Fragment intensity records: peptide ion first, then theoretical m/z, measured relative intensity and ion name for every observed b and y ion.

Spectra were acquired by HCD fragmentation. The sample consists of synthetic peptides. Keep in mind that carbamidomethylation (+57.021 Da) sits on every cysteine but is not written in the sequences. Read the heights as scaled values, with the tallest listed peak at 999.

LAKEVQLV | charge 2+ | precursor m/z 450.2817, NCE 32
118.086	749	y1
185.128	200	b2
231.170	589	y2
271.171	40	b5++
313.223	100	b3
335.200	190	b6++
359.229	40	y3
442.266	460	b4
541.334	470	b5
669.393	999	b6
715.435	240	y6
782.477	170	b7
786.472	150	y7

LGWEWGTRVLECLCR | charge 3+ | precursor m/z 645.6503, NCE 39
171.113	70	b2
175.119	190	y1
335.150	60	y2
357.192	70	b3
448.234	30	y3
486.235	50	b4
553.284	40	y8++
603.808	60	y9++
608.264	210	y4
632.318	460	y10++
725.358	999	y11++
737.307	150	y5
789.879	569	y12++
850.391	170	y6
882.919	220	y13++
911.430	719	y14++
949.459	140	y7

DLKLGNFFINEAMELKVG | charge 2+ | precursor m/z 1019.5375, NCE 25
303.203	180	y3
357.213	60	b3
416.287	70	y4
470.297	150	b4
527.319	70	b5
545.329	50	y5
641.362	30	b6
676.370	60	y6
747.407	60	y7
788.430	70	b7
811.898	140	b14++
868.440	100	b15++
876.450	40	y8
905.482	170	y16++
932.487	170	b16++
935.499	40	b8
962.024	360	y17++
982.021	999	b17++
990.492	110	y9
1048.583	110	b9
1103.577	40	y10
1250.645	80	y11

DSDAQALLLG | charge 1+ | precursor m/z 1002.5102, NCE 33
189.123	70	y2
203.066	70	b2
318.093	300	b3
389.130	470	b4
517.189	190	b5
588.226	999	b6
701.310	669	b7
814.394	270	b8
927.478	80	b9

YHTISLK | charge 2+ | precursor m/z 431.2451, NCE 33
147.113	909	y1
260.197	320	y2
301.130	999	b2
347.229	390	y3
349.713	619	y6++
402.177	160	b3
460.313	150	y4
515.261	30	b4
561.361	639	y5
602.293	60	b5
698.420	150	y6

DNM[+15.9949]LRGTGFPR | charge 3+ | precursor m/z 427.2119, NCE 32
136.589	50	y2++
175.119	440	y1
210.124	20	y3++
230.077	190	b2
272.172	869	y2
377.113	70	b3
395.720	559	y7++
419.240	160	y3
452.262	999	y8++
476.262	729	y4
525.779	539	y9++
577.309	90	y5
582.801	60	y10++
634.331	440	y6

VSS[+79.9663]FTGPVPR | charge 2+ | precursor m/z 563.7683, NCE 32
175.119	160	y1
187.108	200	b2
272.172	619	y2
313.685	20	y6++
354.106	50	b3
371.240	30	y3
468.293	589	y4
525.314	999	y5
626.362	849	y6
773.430	280	y7
940.429	130	y8
1027.461	60	y9

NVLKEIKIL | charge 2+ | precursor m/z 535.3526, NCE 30
132.102	290	y1
214.119	999	b2
245.186	649	y2
327.203	340	b3
372.255	50	y6++
373.281	170	y3
428.797	250	y7++
455.298	90	b4
469.805	749	b8++
478.331	90	y8++
486.365	110	y4
584.340	340	b5
615.408	120	y5
697.424	519	b6
743.503	350	y6
825.519	360	b7
856.587	529	y7
938.603	60	b8

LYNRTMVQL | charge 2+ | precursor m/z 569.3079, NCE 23
132.102	140	y1
260.160	310	y2
277.155	120	b2
359.229	60	y3
390.197	70	b6++
431.234	20	y7++
439.731	140	b7++
490.269	50	y4
503.761	509	b8++
547.299	40	b4
648.346	40	b5
779.387	340	b6
861.461	290	y7
878.455	999	b7
1006.514	230	b8
1024.524	70	y8

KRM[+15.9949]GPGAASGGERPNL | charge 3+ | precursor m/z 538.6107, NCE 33
132.102	114	y1
285.203	14	b2
293.660	43	b5++
322.171	71	b6++
343.198	114	y3
357.689	571	b7++
371.696	43	y7++
393.208	585	b8++
415.212	157	y8++
432.239	29	b3
436.724	257	b9++
450.730	29	y9++
465.235	86	b10++
489.260	57	b4
499.299	86	y4
558.267	57	b12++
563.286	14	y12++
628.341	114	y5
636.317	43	b13++
643.334	57	b6
685.363	357	y6
714.372	157	b7
741.865	43	b15++
742.384	999	y7
785.409	114	b8
829.416	999	y8
900.453	314	y9
971.490	43	y10
1028.512	43	y11

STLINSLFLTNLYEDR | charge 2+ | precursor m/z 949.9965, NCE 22
175.119	80	y1
189.087	40	b2
290.146	140	y2
302.171	470	b3
415.255	360	b4
419.188	250	y3
529.298	150	b5
582.252	370	y4
616.330	210	b6
695.336	140	y5
729.414	220	b7
742.873	20	y12++
799.415	130	y13++
809.379	390	y6
855.957	70	y14++
876.483	160	b8
910.427	729	y7
989.567	120	b9
1023.511	629	y8
1090.614	70	b10
1170.579	999	y9
1204.657	20	b11
1283.663	230	y10
1317.741	100	b12
1370.695	250	y11
1480.805	30	b13
1484.738	450	y12
1597.822	60	y13
1609.847	20	b14

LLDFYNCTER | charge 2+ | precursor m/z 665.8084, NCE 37
175.119	340	y1
227.175	290	b2
304.162	70	y2
342.202	310	b3
405.209	90	y3
565.240	180	y4
679.283	480	y5
842.346	599	y6
989.415	619	y7
1104.442	999	y8
1217.526	140	y9

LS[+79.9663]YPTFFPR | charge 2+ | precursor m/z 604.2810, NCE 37
175.119	50	y1
272.172	140	y2
281.090	30	b2
382.708	180	y6++
419.240	120	y3
566.309	230	y4
667.356	330	y5
764.409	999	y6
927.472	80	y7